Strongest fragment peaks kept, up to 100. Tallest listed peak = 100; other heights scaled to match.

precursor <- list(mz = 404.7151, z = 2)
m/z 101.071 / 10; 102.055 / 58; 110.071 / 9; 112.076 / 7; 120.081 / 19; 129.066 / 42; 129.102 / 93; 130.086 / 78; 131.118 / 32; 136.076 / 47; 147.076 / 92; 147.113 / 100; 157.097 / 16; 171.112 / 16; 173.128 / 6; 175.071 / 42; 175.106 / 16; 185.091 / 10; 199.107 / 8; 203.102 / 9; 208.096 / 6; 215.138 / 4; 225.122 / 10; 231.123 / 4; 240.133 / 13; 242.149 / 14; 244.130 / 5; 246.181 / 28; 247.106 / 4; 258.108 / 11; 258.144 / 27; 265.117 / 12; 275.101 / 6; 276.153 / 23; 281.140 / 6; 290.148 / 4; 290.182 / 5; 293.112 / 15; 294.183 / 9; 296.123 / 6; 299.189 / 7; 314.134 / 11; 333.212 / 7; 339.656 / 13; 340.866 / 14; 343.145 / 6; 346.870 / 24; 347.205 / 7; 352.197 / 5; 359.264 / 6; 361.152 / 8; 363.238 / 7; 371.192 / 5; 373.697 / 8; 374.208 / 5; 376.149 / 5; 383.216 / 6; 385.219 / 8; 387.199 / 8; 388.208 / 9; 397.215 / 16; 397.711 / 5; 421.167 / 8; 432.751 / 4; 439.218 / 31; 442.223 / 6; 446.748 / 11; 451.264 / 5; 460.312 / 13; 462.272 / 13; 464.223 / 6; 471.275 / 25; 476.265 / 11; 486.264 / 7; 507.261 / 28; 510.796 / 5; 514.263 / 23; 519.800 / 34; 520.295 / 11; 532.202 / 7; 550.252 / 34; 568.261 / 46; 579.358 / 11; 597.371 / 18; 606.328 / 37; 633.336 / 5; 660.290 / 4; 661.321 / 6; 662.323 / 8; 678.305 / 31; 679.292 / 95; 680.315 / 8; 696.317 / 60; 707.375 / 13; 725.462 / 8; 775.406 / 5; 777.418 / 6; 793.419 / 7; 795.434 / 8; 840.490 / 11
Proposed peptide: TTVC[+71.0371]SVK
Est. probability: 90%
Calculated mass: 807.4160 Da | Precursor mass error: -0.5 ppm | Explained intensity: 24% | Backbone bonds with an ion: 6 of 6 | Species: Mus musculus | Order not fixed by the main ion series: none
Peak identities:
mz,ion
147.113,y1
129.102,y1-H2O
130.086,y1-NH3
606.328,y5
507.261,y4
246.181,y2
175.106,a2
707.375,y6
185.091,b2-H2O
203.102,b2
662.323,b6
333.212,y3

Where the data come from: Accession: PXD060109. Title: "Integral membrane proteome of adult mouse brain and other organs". In terms of species, the sample is from Mus musculus. Conditions of this sample: genotype: wild type; material: bladder; extract: integral membrane fraction (carbonate-extracted); time: adult. Proteolysis was carried out with trypsin.